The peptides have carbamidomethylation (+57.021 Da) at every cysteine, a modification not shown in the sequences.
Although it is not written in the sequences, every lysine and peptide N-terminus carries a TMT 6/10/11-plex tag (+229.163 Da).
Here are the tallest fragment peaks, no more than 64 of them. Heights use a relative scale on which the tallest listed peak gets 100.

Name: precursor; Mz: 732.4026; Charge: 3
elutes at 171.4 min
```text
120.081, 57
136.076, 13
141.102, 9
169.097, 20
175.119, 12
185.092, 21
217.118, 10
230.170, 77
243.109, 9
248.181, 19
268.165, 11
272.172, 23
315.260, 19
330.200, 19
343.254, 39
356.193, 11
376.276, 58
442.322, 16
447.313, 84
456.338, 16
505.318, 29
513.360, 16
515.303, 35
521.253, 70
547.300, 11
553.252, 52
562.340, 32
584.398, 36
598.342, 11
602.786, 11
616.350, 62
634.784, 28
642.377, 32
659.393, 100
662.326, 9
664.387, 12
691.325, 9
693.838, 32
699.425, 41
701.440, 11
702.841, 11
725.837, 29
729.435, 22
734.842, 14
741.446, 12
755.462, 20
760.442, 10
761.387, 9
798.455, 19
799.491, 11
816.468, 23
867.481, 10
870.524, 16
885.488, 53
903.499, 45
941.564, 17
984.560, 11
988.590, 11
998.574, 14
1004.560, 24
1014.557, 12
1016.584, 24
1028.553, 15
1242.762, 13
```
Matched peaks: 376.276 -> y1+; 447.313 -> y2+; 562.340 -> y3+; 659.393 -> y4+; 330.200 -> y4++; 760.442 -> y5+; 343.254 -> b1+; 515.303 -> b3+; 616.350 -> b4+; 729.435 -> b5+; 816.468 -> b6+; 903.499 -> b7+; 1016.584 -> b8+; 598.342 -> b4-H2O+; 798.455 -> b6-H2O+; 885.488 -> b7-H2O+; 998.574 -> b8-H2O+; 315.260 -> a1+; 701.440 -> a5+; 988.590 -> a8+; 120.081 -> imm(F); 230.170 -> intact tag
Match: LGN[Deamidated]TISSLFGGGTTPDAK
Conf.: 98%
Modifications: deamidation on N3; Molecular formula: C91[13C]8H161N21[15N]2O32; Monoisotopic mass: 2194.1887 Da; Mass error: -1.2 ppm; Share of listed intensity explained: 51%; Backbone bonds with an ion: 12 of 17; Organism: Homo sapiens; Observed mass: 2194.186 Da; Order taken from the database: G2-N3, F9-T13

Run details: The biological source of the sample is Homo sapiens. Conditions of this sample: material: lung tissue; clinical group: never-smoker lung adenocarcinoma without EGFR or ALK alteration; extract: tryptic peptides, high-pH reversed-phase fraction, global proteome; fraction: 20. enzyme=trypsin. Data were collected with HCD fragmentation on Q Exactive.